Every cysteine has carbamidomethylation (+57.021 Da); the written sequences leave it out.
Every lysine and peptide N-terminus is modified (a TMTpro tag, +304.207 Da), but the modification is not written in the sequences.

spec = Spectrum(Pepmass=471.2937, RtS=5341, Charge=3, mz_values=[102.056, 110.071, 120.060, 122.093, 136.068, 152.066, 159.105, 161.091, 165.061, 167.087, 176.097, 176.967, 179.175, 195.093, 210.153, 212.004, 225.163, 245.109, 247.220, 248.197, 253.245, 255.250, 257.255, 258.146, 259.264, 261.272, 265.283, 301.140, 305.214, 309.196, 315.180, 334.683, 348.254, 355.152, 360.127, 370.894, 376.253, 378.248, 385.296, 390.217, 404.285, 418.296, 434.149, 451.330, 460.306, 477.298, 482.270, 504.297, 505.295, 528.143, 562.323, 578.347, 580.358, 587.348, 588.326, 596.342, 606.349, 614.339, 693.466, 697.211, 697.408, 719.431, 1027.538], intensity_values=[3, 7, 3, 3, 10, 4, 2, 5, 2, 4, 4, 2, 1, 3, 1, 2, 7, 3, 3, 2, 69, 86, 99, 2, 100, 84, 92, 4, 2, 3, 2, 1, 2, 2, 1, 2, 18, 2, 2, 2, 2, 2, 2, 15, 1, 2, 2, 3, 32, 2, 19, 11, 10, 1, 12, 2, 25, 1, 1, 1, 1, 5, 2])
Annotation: 102.056 imm(E) | 305.214 intact tag | 348.254 a1 | 376.253 b1 | 477.298 a2 | 505.295 b2 | 578.347 a3 | 580.358 y2 | 588.326 b3-H2O | 606.349 b3 | 719.431 b4
Candidates:
- AETIIEK (prob. 90%)
Modifications: only the fixed ones; Formula: C51[13C]14H112N10[15N]4O19; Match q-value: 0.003; Protein: Carboxypeptidase (Scpep1, G3H1D5); Position in protein: 256-262

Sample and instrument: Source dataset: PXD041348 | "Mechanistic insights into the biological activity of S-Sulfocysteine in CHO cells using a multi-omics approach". Sample species: Cricetulus griseus. Conditions of this sample: run type: fraction series; strain: CHO-K1 GS; material: cells; extract: tryptic peptides, high pH reversed-phase fraction; fraction: fraction 2. Enzymatic digestion was performed using trypsin. The spectra were recorded on timsTOF Pro.